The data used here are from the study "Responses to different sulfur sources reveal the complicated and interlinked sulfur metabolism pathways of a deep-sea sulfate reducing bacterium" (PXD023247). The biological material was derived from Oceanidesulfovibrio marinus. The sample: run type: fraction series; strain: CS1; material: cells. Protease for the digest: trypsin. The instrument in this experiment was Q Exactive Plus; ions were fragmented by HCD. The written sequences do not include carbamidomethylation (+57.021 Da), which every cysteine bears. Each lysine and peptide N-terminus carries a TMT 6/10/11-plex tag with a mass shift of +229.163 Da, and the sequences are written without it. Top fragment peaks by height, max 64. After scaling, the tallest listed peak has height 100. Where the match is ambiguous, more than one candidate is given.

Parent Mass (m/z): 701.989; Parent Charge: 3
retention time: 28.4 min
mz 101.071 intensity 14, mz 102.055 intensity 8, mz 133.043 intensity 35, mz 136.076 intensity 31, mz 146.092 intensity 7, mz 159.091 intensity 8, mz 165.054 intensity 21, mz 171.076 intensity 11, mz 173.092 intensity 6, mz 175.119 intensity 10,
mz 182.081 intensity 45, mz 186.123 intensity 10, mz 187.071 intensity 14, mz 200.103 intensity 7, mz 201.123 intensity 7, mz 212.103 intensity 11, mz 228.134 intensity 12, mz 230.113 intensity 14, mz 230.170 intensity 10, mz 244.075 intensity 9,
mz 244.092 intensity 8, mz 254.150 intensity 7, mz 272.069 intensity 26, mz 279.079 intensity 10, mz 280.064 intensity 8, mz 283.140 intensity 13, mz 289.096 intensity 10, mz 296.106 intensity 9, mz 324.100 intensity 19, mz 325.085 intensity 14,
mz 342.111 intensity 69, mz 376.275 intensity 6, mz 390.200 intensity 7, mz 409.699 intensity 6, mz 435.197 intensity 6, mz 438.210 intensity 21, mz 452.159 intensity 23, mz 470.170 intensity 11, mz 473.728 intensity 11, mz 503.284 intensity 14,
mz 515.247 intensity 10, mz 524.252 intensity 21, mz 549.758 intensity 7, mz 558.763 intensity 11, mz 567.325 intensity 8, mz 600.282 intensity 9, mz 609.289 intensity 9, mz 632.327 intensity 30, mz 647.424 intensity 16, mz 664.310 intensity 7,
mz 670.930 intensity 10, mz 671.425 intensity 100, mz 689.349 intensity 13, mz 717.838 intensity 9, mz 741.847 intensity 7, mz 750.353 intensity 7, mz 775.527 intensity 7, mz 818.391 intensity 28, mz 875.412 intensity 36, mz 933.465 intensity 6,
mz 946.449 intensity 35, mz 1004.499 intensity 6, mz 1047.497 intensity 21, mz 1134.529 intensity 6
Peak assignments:
  182.081 y1
  342.111 y2
  470.170 y3
  390.200 b1
  503.284 b2
  632.327 b3
  689.349 b4
  818.391 b5
  875.412 b6
  946.449 b7
  1047.497 b8
  1134.529 b9
  324.100 y2-H2O
  452.159 y3-H2O
  212.103 int GAT-H2O
  230.113 int GAT
  244.092 int GEG
  101.071 immonium Q
  102.055 immonium E
  133.043 immonium C(cam)
  136.076 immonium Y
  230.170 whole tag
Suggested sequence: CLEGEGATSTQATVQCY - 0.99
Formula: C83[13C]4H139N22[15N]O33S2 | Calculated monoisotopic mass: 2102.9452 Da | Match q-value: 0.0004 | Protein's organism: Oceanidesulfovibrio marinus | Cleavage: one end was not made by the enzyme | Order not shown by the fragments: T10-V14